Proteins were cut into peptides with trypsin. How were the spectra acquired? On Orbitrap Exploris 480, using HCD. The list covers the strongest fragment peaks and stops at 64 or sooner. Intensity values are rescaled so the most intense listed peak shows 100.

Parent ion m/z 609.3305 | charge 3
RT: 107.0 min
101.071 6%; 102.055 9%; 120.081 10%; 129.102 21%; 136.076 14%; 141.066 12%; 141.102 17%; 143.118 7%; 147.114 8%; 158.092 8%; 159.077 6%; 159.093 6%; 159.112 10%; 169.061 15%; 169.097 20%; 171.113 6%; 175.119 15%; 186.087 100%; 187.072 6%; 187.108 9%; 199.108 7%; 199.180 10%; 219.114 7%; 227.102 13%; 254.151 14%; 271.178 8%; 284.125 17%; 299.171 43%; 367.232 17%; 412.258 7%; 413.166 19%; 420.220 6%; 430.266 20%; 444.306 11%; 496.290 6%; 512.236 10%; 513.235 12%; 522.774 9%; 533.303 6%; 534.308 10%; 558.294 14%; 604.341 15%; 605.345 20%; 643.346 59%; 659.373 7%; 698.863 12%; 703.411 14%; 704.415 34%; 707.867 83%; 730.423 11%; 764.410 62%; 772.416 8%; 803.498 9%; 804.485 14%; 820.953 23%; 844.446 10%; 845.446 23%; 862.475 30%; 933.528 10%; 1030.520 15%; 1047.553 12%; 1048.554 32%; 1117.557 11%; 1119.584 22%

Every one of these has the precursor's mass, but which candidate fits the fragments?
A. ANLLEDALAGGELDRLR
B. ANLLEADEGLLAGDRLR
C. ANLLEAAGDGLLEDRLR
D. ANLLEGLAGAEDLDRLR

D - ANLLEGLAGAEDLDRLR.

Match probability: 0.99
Fragment matches: immonium E (102.055); internal GL-CO (143.118); a2 (158.092); internal EG-CO (159.077); b2-NH3 (169.061); internal GL (171.113); y1 (175.119); b2 (186.087); internal EG (187.072); a3 (271.178); b3 (299.171); b4 (412.258); y3 (444.306); y9²⁺ (522.774); y10²⁺ (558.294); y12²⁺ (643.346); y13-H2O²⁺ (698.863); y13²⁺ (707.867); y14²⁺ (764.410); y15²⁺ (820.953)